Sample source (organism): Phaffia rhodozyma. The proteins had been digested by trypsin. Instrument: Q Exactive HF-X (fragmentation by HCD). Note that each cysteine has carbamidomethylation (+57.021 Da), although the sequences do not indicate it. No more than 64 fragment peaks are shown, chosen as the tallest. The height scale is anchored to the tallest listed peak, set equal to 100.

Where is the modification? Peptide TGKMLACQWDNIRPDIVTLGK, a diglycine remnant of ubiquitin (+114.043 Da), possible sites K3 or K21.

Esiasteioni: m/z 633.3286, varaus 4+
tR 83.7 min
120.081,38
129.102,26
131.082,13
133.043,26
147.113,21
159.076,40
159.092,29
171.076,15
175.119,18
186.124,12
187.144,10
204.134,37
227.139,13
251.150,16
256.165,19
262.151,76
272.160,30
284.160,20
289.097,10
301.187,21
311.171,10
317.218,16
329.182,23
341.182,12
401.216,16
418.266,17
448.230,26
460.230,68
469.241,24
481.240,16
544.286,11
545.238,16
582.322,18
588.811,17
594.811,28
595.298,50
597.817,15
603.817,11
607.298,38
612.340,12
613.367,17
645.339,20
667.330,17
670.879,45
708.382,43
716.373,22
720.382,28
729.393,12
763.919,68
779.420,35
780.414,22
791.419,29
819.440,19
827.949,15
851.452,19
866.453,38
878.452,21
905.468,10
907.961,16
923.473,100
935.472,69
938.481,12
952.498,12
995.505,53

It is K3, and not K21, that fits y2 at 204.134, y12 2+ at 670.879 and y13 2+ at 763.919. The modified site is K3, giving TGK[GG]MLACQWDNIRPDIVTLGK.

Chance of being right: 99%
Fragment annotation: {"y1-H2O": 129.102, "a2": 131.082, "immonium C(cam)": 133.043, "y1": 147.113, "b2": 159.076, "immonium W": 159.092, "y2-H2O": 186.124, "y2": 204.134, "int. TLG": 272.160, "y3": 317.218, "b3": 401.216, "y4": 418.266, "y11 2+": 613.367, "b5": 645.339, "y12 2+": 670.879, "b6": 716.373, "y13 2+": 763.919, "y19 3+": 791.419, "y14-NH3 2+": 819.440, "y14 2+": 827.949, "y15 2+": 907.961}